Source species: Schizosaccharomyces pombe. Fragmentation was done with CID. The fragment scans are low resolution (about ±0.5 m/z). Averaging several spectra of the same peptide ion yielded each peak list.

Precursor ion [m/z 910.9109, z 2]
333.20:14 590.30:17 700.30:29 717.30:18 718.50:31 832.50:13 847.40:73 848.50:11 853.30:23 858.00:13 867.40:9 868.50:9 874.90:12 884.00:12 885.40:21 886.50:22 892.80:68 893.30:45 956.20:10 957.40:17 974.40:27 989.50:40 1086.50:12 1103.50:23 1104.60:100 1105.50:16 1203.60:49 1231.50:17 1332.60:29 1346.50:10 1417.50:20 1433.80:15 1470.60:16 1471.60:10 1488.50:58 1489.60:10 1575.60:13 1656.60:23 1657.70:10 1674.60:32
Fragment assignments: y3 = 333.20 | y6 = 590.30 | b7-NH3 = 700.30 | b7 = 717.30 | y7 = 718.50 | b8 = 832.50 | y8 = 847.40 | y8 iso1 = 848.50 | y17++ = 853.30 | b9-H2O = 885.40 | b10-NH3 = 957.40 | b10 = 974.40 | y10 = 989.50 | y11-H2O or b11-NH3 = 1086.50 | b11 = 1103.50 | y11 = 1104.60 | y11 iso1 = 1105.50 | y12 = 1203.60 | b12 = 1231.50 | y13 = 1332.60 | b13 = 1346.50 | b14 = 1417.50 | y14 = 1433.80 | b15-H2O = 1470.60 | b15 = 1488.50 | b15 iso1 = 1489.60 | b16 = 1575.60 | b17-H2O = 1656.60 | b17 = 1674.60
Candidates:
1. DANSTEVDAAEQDAASVK | secure, 99%
Molecular formula: C72H117N21O34; Calculated mass: 1819.8072 Da; Intensity explained: 78%; Bonds covered: 14 of 17; Protein match: Transcription elongation factor spt5 (spt5, O13936); Residues: 12-29; Organism: Schizosaccharomyces pombe